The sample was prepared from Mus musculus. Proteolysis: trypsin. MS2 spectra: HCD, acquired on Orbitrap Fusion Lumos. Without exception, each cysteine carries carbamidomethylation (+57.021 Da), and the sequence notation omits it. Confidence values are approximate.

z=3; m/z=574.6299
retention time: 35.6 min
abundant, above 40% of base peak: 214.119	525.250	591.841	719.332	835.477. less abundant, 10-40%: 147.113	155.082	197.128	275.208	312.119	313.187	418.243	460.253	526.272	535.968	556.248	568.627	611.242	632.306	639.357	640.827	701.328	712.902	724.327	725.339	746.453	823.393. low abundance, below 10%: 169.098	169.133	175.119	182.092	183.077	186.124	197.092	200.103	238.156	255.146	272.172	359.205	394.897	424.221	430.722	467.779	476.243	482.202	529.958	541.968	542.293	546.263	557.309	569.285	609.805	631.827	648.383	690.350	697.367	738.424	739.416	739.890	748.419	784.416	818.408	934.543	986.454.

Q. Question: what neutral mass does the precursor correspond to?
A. 1720.868 Da; that is (m/z − 1.00728) times 3.

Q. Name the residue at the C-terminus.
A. Lysine, written K.

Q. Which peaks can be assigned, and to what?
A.
- y1, 147.113
- y2, 275.208
- y7, 746.453
- y11^2+, 640.827
- y12^2+, 697.367
- b2, 200.103
- b13^2+, 724.327
- y9-18^2+, 526.272
- y11-98^2+, 591.841
- y11-18^2+, 631.827
- y11-17^2+, 632.306
- y12-98^2+, 648.383
- y13-98^2+, 712.902
- y14-98^2+, 748.419
- b2-18, 182.092
- b2-17, 183.077
- b3-17, 312.119
- b4-18, 424.221
- parent-98^3+, 541.968
- parent-18^3+, 568.627

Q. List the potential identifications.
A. QAELPNRS[Phospho]PGFGIKK
Assignment confidence: 0.99
Further peaks fit a co-eluting peptide: VNVPVIGGHAGK, charge 2, m/z 574.33; its peaks: b2 214.119, b3 313.187, y7 639.357, y8 738.424, y9 835.477, y10 934.543